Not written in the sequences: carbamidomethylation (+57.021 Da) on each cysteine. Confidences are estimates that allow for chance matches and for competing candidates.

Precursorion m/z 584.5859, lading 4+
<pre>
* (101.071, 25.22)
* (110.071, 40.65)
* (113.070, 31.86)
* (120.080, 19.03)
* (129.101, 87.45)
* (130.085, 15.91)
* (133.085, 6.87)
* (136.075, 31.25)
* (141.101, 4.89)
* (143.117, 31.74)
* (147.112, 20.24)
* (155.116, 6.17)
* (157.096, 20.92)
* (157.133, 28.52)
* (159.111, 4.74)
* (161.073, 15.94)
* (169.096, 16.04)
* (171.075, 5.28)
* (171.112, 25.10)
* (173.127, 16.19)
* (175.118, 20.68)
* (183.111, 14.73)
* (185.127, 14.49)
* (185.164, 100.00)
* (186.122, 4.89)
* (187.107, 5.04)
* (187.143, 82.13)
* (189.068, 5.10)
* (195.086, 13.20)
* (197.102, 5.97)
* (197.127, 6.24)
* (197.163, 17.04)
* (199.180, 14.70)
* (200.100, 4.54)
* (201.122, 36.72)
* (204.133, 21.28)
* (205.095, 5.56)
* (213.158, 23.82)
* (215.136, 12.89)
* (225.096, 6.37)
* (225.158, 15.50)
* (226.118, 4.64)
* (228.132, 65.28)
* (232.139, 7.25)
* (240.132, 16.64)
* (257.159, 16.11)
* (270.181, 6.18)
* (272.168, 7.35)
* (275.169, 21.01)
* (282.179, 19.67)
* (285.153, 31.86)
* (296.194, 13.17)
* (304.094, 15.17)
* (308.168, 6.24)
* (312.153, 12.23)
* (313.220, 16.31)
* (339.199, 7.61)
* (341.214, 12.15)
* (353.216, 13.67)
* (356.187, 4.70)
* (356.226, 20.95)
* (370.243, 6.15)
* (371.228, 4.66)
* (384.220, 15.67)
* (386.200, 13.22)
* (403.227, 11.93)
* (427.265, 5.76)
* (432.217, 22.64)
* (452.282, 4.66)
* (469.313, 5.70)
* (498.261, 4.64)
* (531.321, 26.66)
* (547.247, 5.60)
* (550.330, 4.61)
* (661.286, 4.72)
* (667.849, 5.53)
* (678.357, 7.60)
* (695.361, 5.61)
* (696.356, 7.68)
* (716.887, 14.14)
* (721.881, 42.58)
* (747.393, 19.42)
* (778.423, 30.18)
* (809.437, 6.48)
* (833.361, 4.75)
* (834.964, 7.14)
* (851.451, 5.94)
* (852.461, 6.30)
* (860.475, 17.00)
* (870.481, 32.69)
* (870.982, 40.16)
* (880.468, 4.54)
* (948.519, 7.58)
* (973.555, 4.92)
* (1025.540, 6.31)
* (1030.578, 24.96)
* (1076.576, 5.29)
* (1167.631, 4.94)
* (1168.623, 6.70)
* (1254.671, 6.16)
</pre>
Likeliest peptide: VLGGLGVAIISTSHGLLTDKQAGK - 0.99
Modifications: none
Molecular formula: C103H179N29O32
Calculated monoisotopic mass: 2334.3271 Da
Explained intensity: 48%
Bond coverage: 19 of 23
Protein match: Small ribosomal subunit protein uS8 (rpsH, P49399)
Protein's organism: Streptomyces coelicolor
Order not shown by the fragments: V1-L2, G4-L5, G6-V7, T18-D19
Assignments: y1 +K at 147.112, y2 +G at 204.133, y3 +A at 275.169, y4 +Q at 403.227, y5 +K at 531.321, y7 +TD at 747.393, y8 +L at 860.475, y9 +L at 973.555, y10 +G at 1030.578, y11 +H at 1167.631, y12 +S at 1254.671, y13^2 +T at 678.357, y14^2 +S at 721.881, y15^2 +I at 778.423, y16^2 +I at 834.964, y17^2 +A at 870.481, y19^2 +GV at 948.519, b2 +VL at 213.158, b3 +G at 270.181, y1-H2O at 129.101, y1-NH3 at 130.085, y2-H2O at 186.122, y2-NH3 at 187.107, y3-H2O at 257.159, y4-NH3 at 386.200, a2 at 185.164, internal LGG at 228.132, internal GGLG at 285.153, internal HGL at 308.168, internal LGGL at 341.214, imm Q at 101.071, imm H at 110.071, y17^2 13C at 870.982

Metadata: In terms of species, the sample is from Streptomyces coelicolor A3(2). Experimental condition: strain: A3(2); material: 70S ribosome fraction; genotype: wild type; treatment: untreated. The protease used was trypsin. How were the spectra acquired? On Q Exactive, using HCD.